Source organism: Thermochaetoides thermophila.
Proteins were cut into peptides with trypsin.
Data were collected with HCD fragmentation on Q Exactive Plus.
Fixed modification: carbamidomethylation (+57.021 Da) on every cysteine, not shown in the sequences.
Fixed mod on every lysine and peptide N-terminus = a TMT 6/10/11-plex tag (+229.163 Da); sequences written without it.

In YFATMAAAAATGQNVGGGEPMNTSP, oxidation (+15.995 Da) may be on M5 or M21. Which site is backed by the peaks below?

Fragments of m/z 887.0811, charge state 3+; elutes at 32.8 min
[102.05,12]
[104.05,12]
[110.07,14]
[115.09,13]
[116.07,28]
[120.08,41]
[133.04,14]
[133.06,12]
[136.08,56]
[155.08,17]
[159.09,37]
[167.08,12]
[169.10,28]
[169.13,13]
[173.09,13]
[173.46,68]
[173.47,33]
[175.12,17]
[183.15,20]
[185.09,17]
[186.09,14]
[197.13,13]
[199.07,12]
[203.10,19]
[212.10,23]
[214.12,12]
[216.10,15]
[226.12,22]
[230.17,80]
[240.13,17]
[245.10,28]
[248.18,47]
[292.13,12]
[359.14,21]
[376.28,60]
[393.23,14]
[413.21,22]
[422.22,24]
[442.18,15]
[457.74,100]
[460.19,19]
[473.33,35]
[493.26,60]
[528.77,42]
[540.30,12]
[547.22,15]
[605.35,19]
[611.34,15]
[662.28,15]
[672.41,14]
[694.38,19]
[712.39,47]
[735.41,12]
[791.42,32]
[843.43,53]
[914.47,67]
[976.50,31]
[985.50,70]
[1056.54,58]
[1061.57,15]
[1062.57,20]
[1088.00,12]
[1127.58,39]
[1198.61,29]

Assigned site M21: YFATMAAAAATGQNVGGGEPM(+15.99)NTSP. The ions b6+ at 914.47, b7+ at 985.50 and b8+ at 1056.54 fit M21 and not M5.

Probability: 99%
Fragment assignments: y1+ at 116.07 | y2+ at 203.10 | y6+ at 662.28 | b1+ at 393.23 | b2+ at 540.30 | b3+ at 611.34 | b4+ at 712.39 | b5+ at 843.43 | b6+ at 914.47 | b7+ at 985.50 | b8+ at 1056.54 | b9+ at 1127.58 | b10+ at 1198.61 | y2-H2O+ at 185.09 | y5-H2O+ at 547.22 | b4-H2O+ at 694.38 | AAA internal at 214.12 | PM(+15.99)N internal at 359.14 | PM(+15.99)NT internal at 460.19 | immonium E at 102.05 | immonium M at 104.05 | immonium F at 120.08 | immonium Y at 136.08 | cleaved tag at 230.17